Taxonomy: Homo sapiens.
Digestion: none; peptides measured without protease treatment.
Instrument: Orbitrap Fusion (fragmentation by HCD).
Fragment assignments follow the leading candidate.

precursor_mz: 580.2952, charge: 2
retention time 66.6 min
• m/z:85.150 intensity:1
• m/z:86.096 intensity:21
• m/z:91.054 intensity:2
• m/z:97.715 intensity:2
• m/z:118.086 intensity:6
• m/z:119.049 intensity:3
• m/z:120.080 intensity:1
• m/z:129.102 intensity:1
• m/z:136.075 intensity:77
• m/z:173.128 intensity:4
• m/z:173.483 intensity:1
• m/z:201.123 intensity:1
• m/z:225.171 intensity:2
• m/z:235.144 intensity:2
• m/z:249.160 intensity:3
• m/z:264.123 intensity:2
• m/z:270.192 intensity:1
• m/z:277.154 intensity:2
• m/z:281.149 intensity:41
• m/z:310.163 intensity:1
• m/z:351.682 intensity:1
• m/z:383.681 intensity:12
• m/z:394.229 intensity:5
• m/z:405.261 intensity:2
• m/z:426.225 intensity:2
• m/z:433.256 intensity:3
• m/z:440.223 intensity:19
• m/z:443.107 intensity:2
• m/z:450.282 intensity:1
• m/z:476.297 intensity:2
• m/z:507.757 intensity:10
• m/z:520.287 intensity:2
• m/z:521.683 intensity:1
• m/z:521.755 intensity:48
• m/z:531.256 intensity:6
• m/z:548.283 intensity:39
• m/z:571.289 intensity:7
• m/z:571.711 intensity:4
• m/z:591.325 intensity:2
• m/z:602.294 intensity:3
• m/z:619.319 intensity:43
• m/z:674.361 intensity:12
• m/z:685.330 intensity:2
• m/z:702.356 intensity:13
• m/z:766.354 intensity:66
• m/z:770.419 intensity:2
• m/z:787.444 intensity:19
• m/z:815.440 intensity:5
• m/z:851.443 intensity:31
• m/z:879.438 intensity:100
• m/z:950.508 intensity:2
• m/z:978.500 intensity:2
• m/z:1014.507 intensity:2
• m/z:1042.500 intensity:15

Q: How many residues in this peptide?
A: 9 residues long.

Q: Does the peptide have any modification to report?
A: Yes - oxidation on M6.

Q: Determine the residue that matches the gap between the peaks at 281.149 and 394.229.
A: A residue mass of 113.084, that of leucine or isoleucine (L/I), matches the observed gap of 113.080.

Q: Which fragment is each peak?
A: 118.09 y1, 281.15 y2, 394.23 y3, 270.19 b2, 433.26 b3, 548.28 b4, 619.32 b5, 310.16 b5^2, 766.35 b6, 383.68 b6^2, 879.44 b7, 440.22 b7^2, 1042.50 b8, 521.76 b8^2, 531.26 b4-NH3, 602.29 b5-NH3, 702.36 b6-CH4SO, 815.44 b7-CH4SO, 978.50 b8-CH4SO, 405.26 a3, 520.29 a4, 591.33 a5, 851.44 a7, 1014.51 a8, 571.29 precursor-H2O^2, 249.16 internal LY-CO, 277.15 internal LY, 86.10 imm(L/I), 136.08 imm(Y)

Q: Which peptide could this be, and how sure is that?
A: RLYDAM[Oxidation]IYV [99%]